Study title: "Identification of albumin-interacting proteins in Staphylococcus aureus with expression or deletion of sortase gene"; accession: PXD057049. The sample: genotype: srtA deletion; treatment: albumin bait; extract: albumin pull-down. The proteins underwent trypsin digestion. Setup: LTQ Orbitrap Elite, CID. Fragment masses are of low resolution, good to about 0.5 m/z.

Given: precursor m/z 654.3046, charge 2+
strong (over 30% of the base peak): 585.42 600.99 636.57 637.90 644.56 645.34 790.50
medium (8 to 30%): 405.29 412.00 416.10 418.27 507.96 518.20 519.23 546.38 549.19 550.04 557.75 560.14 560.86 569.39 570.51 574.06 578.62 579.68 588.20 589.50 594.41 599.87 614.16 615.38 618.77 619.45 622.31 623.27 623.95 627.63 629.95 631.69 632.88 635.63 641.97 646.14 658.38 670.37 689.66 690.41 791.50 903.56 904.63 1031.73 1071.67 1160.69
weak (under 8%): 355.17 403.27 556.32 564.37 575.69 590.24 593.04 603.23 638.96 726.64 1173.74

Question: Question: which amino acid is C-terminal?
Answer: Residue: arginine (R).

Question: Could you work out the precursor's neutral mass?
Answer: Subtract 1.00728 from the m/z and multiply the result by 2: 1306.595 Da.

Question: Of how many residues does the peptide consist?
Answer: 11 residues in total.

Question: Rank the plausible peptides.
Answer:
1. M[Oxidation]EQITSAQNNR, probability 98%

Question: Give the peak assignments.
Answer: 403.27 [y3+] | 405.29 [b3+] | 518.20 [b4+] | 519.23 [b4+ isotope] | 585.42 [y5-NH3+] | 619.45 [b5+] | 790.50 [y7+] | 791.50 [y7+ isotope] | 903.56 [y8+] | 1031.73 [y9+] | 1160.69 [y10+]

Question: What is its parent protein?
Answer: RNA methyltransferase (D7S40_01230, A0A641ABZ6), residues 1 to 11 (not unique: other genes encoding it, 6).

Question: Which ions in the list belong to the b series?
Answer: b3, b4 and b5.

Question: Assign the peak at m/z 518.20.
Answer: m/z 518.20 corresponds to b4+, i.e. the first 4 residues (MEQI), charge 1+.